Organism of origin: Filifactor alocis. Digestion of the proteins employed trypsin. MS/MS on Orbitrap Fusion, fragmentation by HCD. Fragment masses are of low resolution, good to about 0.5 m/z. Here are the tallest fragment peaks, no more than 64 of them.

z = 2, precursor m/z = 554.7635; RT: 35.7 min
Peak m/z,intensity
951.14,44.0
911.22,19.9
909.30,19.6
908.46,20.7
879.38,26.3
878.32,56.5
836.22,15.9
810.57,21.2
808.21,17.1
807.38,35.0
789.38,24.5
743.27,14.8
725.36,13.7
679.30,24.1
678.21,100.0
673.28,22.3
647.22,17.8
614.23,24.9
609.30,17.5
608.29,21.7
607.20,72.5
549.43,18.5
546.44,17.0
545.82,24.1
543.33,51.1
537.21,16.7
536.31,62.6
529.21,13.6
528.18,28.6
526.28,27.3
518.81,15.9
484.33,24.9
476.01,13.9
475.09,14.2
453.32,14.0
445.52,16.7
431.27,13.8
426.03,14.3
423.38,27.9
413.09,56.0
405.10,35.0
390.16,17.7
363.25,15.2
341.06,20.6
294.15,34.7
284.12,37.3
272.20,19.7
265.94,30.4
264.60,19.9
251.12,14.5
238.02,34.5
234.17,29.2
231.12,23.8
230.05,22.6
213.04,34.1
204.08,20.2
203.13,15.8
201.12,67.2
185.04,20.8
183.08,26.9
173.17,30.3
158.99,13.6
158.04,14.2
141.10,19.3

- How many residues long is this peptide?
  A total of 10 residues.

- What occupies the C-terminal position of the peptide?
  That is lysine (K).

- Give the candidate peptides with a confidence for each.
  #1 ETAEAALEM[Oxidation]K: 0.99

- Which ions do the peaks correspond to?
  203.13,a2
213.04,b2-H2O
231.12,b2
284.12,b3-H2O
294.15,y2
413.09,b4-H2O
423.38,y3
431.27,b4
536.31,y4
537.21,y4 13C
545.82,p-H2O++
607.20,y5
608.29,y5 13C
678.21,y6
679.30,y6 13C
789.38,y7-H2O
807.38,y7
808.21,y7 13C
878.32,y8
879.38,y8 13C

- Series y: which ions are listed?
  y2, y3, y4, y5, y6, y7 and y8.

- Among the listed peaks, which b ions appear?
  b2 and b4.

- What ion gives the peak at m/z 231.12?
  m/z 231.12 is labelled b2, which refers to the first 2 residues (ET), charge 1+.

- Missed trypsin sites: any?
  No.